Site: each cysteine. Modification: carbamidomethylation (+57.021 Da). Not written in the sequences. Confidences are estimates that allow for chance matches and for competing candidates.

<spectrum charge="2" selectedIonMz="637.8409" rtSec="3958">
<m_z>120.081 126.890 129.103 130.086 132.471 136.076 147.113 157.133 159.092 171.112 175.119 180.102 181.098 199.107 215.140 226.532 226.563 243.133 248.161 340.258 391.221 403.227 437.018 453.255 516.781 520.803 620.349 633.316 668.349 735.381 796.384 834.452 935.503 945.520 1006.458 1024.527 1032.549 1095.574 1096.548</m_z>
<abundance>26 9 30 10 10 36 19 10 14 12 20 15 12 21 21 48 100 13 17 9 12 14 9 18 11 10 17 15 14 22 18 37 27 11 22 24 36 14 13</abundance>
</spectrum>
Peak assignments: 120.08 (imm F), 175.12 (y1), 215.14 (a2), 243.13 (b2), 516.78 (y9++), 620.35 (y5), 735.38 (y6), 834.45 (y7), 935.50 (y8), 1032.55 (y9)
Proposed sequence: IEPTVDFLANR
Confidence in the match: 99%
Molecular formula: C57H91N15O18
Theoretical neutral mass: 1273.6667 Da
Mass error: +0.5 ppm
Intensity explained: 29%
Bond coverage: 6 of 10

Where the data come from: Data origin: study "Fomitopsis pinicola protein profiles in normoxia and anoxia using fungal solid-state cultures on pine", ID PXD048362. The sample analysed here came from Fomitopsis pinicola. Proteolytic enzyme: trypsin. MS instrument: Orbitrap Exploris 480.